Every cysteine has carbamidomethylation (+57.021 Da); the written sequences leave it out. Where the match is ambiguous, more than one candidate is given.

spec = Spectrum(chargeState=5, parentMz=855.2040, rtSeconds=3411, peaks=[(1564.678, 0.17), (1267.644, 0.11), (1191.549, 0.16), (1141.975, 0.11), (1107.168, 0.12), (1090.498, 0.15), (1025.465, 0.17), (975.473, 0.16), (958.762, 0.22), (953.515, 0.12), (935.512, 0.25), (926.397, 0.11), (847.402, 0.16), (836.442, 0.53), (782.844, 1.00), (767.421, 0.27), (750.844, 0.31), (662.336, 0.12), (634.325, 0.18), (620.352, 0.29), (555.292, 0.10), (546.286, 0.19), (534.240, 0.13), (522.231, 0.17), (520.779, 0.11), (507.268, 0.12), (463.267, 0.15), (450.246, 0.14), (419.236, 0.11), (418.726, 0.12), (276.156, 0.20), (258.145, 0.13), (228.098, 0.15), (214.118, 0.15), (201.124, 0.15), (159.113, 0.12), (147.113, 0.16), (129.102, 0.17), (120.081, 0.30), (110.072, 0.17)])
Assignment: VNVHGIFSVSSASLVEVHKSEENEEPM[Oxidation]ETDQNAKEEEK
Match probability: 0.90
Elemental formula: C179H283N49O70S | Monoisotopic mass: 4270.9812 Da | Error: +0.6 ppm | Matched intensity: 86% | Bond coverage: 17 of 37 | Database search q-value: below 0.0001 | Protein: Heat shock 70 kDa protein 4 (HSPA4, P34932) | Observed mass: 4270.984 Da | Order not fixed by the main ion series: V1-N2, V3-H4, S8-V9, S11-A12, S13-L14, V15-E25, P26-E28, Q31-A33
Assigned peaks:
y(1) 147.113
y(2) 276.156
y(4) 534.240
y(5) 662.336
y(8) 975.473
y(9) 1090.498
y(10) 1191.549
y(13) 1564.678
y(13)++ 782.844
y(13)+++ 522.231
y(24)+++ 958.762
y(26)+++ 1025.465
y(29)+++ 1107.168
b(2) 214.118
b(4) 450.246
b(5) 507.268
b(6) 620.352
b(7) 767.421
b(9) 953.515
b(10)++ 520.779
y(1)-H2O 129.102
y(2)-H2O 258.145
y(13)-CH4SO++ 750.844
b(8)-H2O 836.442
b(8)-H2O++ 418.726
b(9)-H2O 935.512
b(11)-H2O++ 555.292
b(13)-H2O 1267.644
b(13)-H2O++ 634.325
SL internal 201.124
immonium H 110.072
immonium F 120.081

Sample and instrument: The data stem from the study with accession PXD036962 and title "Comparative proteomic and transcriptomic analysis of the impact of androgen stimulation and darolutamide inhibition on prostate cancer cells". Sample: Homo sapiens. Sample conditions: strain: VCaP; material: prostate cancer cell line. Proteolysis: trypsin. These are HCD spectra acquired on Q Exactive Plus.